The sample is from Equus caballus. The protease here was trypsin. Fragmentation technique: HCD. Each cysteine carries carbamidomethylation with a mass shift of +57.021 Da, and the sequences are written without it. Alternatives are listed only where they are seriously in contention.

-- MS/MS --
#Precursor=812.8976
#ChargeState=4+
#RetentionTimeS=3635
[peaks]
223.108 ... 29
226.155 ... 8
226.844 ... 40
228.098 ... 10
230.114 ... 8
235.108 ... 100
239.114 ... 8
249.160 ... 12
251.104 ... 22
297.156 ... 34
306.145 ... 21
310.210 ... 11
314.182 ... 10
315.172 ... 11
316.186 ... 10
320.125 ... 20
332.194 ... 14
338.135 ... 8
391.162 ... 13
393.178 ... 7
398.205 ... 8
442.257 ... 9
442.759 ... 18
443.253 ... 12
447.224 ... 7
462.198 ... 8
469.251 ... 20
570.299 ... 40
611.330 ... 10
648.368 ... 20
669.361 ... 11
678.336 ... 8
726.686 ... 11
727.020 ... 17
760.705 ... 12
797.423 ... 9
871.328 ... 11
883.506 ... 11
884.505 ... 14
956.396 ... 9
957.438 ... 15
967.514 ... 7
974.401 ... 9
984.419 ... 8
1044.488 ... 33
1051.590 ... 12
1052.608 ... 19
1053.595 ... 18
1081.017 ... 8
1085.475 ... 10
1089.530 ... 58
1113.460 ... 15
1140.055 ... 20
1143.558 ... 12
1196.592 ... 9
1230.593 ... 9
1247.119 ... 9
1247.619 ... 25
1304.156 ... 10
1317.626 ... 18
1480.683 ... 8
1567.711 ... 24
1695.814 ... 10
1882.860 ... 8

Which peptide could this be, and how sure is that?
YAASSYLTLTPAQWKSYSSVSCQVTHQGK [99%]

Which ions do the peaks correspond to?
223.11 [SY-CO internal]; 230.11 [AAS internal]; 235.11 [b2+]; 239.11 [TH internal]; 251.10 [SY internal]; 297.16 [PAQ internal]; 306.15 [b3+]; 314.18 [y3-H2O+]; 316.19 [TLT internal]; 320.13 [SSY-H2O internal]; 332.19 [y3+]; 338.14 [SSY internal]; 393.18 [b4+]; 398.21 [TPAQ internal]; 462.20 [b5-H2O+]; 469.25 [y4+]; 570.30 [y5+]; 611.33 [PAQWK internal]; 669.36 [y6+]; 726.69 [y19+++]; 727.02 [y19+++ M+1]; 797.42 [y7+]; 1044.49 [y9+]; 1081.02 [y19-NH3++]; 1089.53 [y19++]; 1140.06 [y20++]; 1143.56 [y10+]; 1196.59 [y21++]; 1230.59 [y11+]; 1247.12 [y22++]; 1247.62 [y22++ M+1]; 1317.63 [y12+]; 1480.68 [y13+]; 1567.71 [y14+]; 1695.81 [y15+]

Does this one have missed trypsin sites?
1 skipped, after K15.

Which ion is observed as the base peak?
Identity of m/z 235.108: b2+ - the first 2 residues (YA), charge 1+.